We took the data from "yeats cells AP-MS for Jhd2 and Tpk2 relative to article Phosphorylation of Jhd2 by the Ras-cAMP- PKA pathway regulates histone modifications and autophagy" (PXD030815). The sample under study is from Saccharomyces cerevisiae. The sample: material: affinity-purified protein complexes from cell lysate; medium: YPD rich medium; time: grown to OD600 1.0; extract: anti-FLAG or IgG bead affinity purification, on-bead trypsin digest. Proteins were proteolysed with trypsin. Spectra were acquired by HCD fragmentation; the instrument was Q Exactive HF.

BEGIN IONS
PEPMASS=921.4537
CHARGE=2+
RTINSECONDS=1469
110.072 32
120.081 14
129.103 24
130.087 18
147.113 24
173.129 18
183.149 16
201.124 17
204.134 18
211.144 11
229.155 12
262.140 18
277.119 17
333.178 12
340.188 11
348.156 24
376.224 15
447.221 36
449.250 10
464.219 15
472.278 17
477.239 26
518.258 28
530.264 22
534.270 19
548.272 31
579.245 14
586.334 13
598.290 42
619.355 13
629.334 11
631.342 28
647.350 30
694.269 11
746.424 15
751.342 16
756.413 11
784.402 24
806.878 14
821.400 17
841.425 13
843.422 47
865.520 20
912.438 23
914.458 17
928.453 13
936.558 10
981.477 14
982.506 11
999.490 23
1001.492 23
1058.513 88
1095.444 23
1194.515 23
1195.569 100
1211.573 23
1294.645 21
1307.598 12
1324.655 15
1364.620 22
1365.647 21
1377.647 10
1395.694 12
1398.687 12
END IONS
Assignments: y1+ at 147.113 | y2+ at 262.140 | y4+ at 447.221 | y5+ at 518.258 | y6+ at 631.342 | y8+ at 843.422 | y9+ at 914.458 | y10+ at 1001.492 | y11+ at 1058.513 | y12+ at 1195.569 | y12++ at 598.290 | y13+ at 1294.645 | y16++ at 821.400 | b2+ at 201.124 | b4+ at 477.239 | b5+ at 548.272 | b7+ at 784.402 | b8+ at 841.425 | b9+ at 928.453 | b10+ at 999.490 | b12+ at 1211.573 | b13+ at 1324.655 | b14+ at 1395.694 | y1-H2O+ at 129.103 | y1-NH3+ at 130.087 | b5-H2O+ at 530.264 | b6-H2O+ at 629.334 | b10-H2O+ at 981.477 | a2+ at 173.129 | internal FE at 277.119 | internal FEA at 348.156 | immonium H at 110.072 | immonium F at 120.081
Best candidate: SIFEAVHGSAPDIAGQDK (very high, 99%)
Modifications: none | Chemical formula: C80H124N22O28 | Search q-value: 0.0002 | Protein match: Isocitrate dehydrogenase [NAD] subunit 2, mitochondrial (IDH2, P28241) | Location: 290-307 | Measured neutral mass: 1840.893 Da | Specificity: one end was not made by the enzyme | Order taken from the database: S1-I2, F3-E4, P11-D12, G15-Q16